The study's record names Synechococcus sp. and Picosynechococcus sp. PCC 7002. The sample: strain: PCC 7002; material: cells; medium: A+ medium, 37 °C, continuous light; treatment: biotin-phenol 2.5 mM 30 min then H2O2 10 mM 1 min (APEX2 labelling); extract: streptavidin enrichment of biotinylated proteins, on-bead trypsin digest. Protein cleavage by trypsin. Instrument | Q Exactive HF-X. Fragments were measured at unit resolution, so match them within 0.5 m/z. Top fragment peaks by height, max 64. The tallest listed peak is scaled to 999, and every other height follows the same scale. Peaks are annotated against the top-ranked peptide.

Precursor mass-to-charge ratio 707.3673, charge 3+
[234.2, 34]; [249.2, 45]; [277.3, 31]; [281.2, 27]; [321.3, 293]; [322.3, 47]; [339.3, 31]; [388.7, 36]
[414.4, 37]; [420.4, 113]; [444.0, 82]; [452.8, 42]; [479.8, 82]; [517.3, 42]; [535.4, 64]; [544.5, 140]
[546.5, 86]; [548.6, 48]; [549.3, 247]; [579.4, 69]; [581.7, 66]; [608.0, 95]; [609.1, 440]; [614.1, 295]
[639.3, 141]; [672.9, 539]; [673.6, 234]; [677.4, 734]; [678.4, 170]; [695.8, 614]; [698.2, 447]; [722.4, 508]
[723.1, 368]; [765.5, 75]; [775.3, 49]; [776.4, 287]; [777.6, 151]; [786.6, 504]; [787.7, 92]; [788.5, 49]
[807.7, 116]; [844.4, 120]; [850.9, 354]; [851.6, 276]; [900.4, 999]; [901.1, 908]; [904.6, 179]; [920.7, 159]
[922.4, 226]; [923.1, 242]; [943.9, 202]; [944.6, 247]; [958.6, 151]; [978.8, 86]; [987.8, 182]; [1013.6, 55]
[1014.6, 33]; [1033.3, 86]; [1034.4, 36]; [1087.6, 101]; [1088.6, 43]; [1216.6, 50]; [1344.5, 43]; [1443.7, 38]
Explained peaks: y2 234.2, y3 321.3, y4 420.4, y5 549.3, y6 677.4, y6^2 339.3, y7 776.4, y7^2 388.7, y8 904.6, y8^2 452.8, y9^2 517.3, y10^2 581.7, y16^2 922.4, b2 277.3, b4 546.5, b8 958.6, b8^2 479.8, b9 1087.6, b9^2 544.5, b10 1216.6, b10^2 609.1, b11^2 672.9, b12 1443.7, b12^2 722.4, b13^2 786.6, b14^2 850.9, b15^2 900.4, b16^2 943.9, b17^2 987.8, b9-18^2 535.4, a2 249.2, y6 isotope 678.4, y7 isotope 777.6, b9 isotope 1088.6
Assignment: YILRPDLSEEQVQEVSSK [0.99]
Formula: C92H150N24O33; Calculated monoisotopic mass: 2119.0797 Da; Share of listed intensity explained: 58%; Bonds covered: 12 of 17; Residues whose order the peaks leave open: Y1-I2, L3-R4, P5-S8